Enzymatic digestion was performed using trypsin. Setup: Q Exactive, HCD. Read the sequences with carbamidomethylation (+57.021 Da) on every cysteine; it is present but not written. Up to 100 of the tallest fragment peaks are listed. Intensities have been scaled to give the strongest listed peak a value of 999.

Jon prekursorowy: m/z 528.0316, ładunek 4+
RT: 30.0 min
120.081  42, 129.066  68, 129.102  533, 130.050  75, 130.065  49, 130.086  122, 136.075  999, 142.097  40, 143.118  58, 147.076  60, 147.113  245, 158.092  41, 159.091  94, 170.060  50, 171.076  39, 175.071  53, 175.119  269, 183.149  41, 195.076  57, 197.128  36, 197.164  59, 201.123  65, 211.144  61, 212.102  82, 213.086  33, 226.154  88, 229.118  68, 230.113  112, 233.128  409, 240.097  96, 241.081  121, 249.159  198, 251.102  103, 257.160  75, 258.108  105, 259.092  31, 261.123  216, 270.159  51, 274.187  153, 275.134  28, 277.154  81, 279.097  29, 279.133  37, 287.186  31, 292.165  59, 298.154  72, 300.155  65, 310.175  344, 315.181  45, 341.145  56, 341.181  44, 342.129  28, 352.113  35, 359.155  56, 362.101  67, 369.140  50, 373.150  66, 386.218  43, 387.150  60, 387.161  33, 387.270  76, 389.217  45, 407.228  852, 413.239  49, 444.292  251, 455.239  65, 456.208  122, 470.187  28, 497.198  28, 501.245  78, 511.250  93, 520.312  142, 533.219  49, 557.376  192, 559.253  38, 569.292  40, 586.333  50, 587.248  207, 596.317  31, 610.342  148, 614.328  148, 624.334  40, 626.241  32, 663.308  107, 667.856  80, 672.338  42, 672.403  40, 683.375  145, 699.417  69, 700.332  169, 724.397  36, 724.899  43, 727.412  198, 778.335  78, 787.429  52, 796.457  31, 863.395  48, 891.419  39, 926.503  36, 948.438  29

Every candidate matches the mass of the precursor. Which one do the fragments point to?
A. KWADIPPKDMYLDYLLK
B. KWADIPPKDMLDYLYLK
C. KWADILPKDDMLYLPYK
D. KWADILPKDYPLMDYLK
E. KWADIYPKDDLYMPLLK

Answer C: KWADILPKDDMLYLPYK.

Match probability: 0.99
Matched peaks: y1 = 147.113 | y2 = 310.175 | y3 = 407.228 | y4 = 520.312 | y5 = 683.375 | y6 = 796.457 | b2 = 315.181 | b2²⁺ = 158.092 | b3 = 386.218 | b4 = 501.245 | b5 = 614.328 | b6 = 727.412 | y1-H2O = 129.102 | y1-NH3 = 130.086 | y2-H2O = 292.165 | y2-NH3²⁺ = 147.076 | y3-H2O = 389.217 | b2-NH3 = 298.154 | b5-H2O = 596.317 | a2 = 287.186 | a5 = 586.333 | a6 = 699.417 | internal ADI = 300.155 | internal PKD = 341.181 | internal KDD = 359.155 | internal DDM = 362.101 | internal WAD = 373.150 | internal ADIL = 413.239 | internal PKDD = 456.208 | internal PKDDM = 587.248 | internal PKDDML = 700.332 | imm. Y = 136.075 | imm. W = 159.091